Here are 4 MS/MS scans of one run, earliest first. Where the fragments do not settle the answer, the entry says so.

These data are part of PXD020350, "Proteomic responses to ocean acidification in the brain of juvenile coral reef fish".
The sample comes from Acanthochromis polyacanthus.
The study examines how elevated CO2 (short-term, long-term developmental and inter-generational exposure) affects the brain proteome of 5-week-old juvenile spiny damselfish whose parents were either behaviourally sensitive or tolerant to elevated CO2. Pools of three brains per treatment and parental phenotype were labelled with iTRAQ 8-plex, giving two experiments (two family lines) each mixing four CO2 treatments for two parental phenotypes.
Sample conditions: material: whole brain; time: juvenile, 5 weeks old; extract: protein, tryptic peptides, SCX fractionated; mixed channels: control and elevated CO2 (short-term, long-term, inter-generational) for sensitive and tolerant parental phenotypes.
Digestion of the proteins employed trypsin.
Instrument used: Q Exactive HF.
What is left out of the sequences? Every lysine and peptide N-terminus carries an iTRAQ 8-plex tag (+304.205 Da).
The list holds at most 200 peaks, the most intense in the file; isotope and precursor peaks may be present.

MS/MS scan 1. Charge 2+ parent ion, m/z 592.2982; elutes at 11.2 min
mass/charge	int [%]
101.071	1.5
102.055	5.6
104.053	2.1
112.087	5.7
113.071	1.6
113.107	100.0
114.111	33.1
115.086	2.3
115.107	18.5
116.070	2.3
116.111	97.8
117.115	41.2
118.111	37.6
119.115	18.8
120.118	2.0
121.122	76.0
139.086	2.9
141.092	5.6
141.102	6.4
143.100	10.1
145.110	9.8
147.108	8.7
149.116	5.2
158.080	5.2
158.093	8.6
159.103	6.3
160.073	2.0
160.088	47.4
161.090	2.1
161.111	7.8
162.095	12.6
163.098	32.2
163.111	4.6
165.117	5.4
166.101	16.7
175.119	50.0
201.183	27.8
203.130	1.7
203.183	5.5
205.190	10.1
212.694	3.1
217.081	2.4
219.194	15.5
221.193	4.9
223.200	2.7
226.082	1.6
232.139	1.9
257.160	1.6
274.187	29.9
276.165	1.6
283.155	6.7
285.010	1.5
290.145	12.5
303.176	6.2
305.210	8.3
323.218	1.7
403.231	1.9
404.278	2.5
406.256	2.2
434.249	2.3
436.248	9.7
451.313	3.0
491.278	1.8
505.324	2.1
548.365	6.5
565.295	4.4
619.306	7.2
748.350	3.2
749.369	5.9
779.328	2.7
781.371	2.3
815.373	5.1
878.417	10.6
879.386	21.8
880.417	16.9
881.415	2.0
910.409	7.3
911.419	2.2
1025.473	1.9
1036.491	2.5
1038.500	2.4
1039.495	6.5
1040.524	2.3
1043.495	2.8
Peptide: MESEEVR (0.65); else something unlisted (0.35)
Neutral mass: 1182.582 Da
Assigned peaks: reporter ion 113.107, reporter ion 116.111, reporter ion 121.122, y1 175.119, reporter ion 117.115, reporter ion 118.111, reporter ion 114.111, y2 274.187, reporter ion 119.115, reporter ion 115.107, b1 436.248, y1-NH3 158.093, cleaved tag 305.210, b5 910.409, y5 619.306, Imm-R-NH3 112.087, Imm-E 102.055, b2 565.295, y6 748.350, b4 781.371, b5 13C 911.419, Imm-M 104.053, reporter ion 120.118, y3 403.231, y2-NH3 257.160

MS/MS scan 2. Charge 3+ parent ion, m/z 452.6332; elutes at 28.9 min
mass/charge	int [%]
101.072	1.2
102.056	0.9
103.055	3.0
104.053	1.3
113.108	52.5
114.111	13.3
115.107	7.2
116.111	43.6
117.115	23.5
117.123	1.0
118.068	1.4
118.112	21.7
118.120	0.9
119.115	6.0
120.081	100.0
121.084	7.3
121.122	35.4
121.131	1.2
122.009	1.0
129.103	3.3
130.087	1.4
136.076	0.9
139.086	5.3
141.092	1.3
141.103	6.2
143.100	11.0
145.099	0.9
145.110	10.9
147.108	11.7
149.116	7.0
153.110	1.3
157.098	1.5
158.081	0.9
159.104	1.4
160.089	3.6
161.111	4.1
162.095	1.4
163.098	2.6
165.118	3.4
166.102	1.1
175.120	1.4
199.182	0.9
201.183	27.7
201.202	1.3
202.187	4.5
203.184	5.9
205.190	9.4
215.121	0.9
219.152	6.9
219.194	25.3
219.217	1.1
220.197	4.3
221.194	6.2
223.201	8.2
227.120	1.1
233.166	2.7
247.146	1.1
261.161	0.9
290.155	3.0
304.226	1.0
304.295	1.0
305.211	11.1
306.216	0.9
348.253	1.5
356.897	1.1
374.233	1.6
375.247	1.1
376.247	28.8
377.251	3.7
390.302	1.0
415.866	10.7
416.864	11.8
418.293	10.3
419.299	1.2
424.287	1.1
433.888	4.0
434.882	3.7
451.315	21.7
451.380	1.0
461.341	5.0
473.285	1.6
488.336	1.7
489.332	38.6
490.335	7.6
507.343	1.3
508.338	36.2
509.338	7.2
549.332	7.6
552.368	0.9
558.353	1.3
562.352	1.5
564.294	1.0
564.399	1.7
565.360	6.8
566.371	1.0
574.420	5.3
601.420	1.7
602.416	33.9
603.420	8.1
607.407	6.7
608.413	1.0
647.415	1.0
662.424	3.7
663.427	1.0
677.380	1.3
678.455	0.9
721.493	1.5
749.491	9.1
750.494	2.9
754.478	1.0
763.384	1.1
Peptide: unidentified
Neutral mass: 1354.878 Da

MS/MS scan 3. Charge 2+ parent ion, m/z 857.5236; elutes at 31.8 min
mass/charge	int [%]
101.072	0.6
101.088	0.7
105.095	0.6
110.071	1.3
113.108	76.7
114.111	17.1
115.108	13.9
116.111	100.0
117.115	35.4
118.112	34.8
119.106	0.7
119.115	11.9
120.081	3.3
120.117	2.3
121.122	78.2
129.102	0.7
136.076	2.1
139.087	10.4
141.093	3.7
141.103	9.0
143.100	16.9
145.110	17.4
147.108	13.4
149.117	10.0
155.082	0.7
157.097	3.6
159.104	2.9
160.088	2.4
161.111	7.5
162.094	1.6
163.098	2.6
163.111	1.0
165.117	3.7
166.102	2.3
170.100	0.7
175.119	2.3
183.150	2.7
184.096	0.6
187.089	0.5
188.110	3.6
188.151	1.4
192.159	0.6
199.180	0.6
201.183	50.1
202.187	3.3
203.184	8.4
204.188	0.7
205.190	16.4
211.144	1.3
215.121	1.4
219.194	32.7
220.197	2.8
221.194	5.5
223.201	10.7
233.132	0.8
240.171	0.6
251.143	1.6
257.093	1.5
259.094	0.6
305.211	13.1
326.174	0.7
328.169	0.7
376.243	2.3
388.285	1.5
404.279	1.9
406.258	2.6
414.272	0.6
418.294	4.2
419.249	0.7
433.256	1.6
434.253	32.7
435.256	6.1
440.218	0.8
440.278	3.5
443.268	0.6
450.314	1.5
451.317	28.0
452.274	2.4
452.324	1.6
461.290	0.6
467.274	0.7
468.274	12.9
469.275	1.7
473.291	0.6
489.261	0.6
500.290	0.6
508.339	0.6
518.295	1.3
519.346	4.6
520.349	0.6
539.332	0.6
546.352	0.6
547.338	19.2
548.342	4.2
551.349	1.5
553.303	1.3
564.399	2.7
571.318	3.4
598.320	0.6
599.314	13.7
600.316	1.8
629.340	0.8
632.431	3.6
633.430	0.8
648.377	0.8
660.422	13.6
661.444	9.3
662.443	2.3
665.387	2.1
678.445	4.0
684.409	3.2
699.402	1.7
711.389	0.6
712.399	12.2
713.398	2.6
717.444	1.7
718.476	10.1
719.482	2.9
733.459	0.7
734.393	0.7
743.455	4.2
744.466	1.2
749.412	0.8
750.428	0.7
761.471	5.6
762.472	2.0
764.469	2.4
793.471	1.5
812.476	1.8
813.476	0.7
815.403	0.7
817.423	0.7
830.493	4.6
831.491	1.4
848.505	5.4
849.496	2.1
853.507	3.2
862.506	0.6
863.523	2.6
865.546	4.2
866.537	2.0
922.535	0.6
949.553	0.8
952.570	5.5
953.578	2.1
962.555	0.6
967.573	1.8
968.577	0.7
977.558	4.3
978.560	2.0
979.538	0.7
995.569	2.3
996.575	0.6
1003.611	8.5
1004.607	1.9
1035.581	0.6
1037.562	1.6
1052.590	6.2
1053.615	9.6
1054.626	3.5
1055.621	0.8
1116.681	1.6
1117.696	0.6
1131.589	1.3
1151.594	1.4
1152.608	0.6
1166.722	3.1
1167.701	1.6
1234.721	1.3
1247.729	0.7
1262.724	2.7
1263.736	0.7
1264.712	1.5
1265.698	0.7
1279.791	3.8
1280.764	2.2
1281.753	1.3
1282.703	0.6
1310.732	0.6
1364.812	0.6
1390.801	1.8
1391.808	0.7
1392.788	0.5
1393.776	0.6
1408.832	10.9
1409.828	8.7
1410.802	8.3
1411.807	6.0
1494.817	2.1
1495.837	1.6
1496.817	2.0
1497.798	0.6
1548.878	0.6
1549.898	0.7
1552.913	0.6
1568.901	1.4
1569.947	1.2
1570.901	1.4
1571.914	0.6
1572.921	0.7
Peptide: not identified
Neutral mass: 1713.033 Da
Seems to contain ions of: YMLPLDNLK (2+, m/z 858.00): y1 451.317, y2 564.399, b2 599.314, y3 678.445, b3 712.399, y4 793.471, b5 922.535, y6 1003.611, b6 1037.562, y8 1247.729

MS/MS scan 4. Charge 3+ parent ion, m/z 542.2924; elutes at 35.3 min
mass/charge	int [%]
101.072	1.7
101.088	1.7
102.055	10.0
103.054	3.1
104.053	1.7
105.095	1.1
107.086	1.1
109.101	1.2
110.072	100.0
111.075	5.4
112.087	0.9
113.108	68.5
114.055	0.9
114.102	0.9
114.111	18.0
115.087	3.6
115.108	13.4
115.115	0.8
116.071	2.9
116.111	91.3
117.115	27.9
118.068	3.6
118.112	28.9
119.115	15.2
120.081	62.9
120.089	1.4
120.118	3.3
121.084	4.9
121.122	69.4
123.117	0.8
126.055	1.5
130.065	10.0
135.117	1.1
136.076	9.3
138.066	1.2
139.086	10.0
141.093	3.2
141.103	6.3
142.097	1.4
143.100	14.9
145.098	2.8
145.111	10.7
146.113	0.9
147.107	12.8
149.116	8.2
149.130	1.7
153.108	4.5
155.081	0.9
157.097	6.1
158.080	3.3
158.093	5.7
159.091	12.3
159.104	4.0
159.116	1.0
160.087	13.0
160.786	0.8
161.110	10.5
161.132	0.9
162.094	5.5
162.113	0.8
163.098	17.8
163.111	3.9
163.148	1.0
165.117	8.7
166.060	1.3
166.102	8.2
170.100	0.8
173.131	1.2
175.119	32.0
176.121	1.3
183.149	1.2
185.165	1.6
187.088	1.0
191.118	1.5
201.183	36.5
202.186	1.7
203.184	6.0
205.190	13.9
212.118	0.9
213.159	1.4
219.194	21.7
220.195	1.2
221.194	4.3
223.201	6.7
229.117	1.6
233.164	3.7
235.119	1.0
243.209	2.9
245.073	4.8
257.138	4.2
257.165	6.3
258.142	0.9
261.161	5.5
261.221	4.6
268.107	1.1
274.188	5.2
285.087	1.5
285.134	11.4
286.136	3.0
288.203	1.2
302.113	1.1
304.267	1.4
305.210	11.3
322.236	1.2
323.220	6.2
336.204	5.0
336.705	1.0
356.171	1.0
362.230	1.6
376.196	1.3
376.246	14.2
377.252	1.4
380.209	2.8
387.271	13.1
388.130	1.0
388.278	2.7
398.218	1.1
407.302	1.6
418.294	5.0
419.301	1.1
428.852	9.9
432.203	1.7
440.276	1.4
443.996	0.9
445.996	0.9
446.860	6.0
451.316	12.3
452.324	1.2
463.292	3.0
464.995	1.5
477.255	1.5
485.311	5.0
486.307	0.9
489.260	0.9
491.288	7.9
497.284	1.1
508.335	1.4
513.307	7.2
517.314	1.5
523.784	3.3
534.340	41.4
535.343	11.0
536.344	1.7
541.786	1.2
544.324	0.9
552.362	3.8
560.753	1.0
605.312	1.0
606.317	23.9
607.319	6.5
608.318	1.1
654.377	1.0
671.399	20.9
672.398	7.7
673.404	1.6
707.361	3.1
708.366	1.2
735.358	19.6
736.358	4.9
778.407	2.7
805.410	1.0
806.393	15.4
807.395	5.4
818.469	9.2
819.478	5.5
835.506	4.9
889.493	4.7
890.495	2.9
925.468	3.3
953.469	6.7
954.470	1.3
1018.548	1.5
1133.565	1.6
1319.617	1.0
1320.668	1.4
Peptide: unknown
Neutral mass: 1623.855 Da